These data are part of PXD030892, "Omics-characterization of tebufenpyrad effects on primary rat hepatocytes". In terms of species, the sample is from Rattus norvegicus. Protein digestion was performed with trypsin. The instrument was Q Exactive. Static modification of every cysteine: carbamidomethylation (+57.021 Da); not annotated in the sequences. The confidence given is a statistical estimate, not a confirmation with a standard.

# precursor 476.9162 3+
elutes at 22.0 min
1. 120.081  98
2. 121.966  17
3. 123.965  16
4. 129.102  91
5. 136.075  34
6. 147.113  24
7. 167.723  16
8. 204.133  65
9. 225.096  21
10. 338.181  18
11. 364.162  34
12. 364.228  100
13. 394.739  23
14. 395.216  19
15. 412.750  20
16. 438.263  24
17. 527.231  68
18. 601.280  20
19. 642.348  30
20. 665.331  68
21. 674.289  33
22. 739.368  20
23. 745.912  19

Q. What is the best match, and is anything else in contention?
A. VKREEIFYCGK
Confidence: 99%

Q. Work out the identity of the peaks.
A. immonium F = 120.081; y(1)-H2O+ = 129.102; y(10)++ = 665.331; y(4)+ = 527.231; y(2)+ = 204.133; immonium Y = 136.075; y(3)+ = 364.162; y(5)+ = 674.289; b(5)+ = 642.348; y(1)+ = 147.113; y(9)++ = 601.280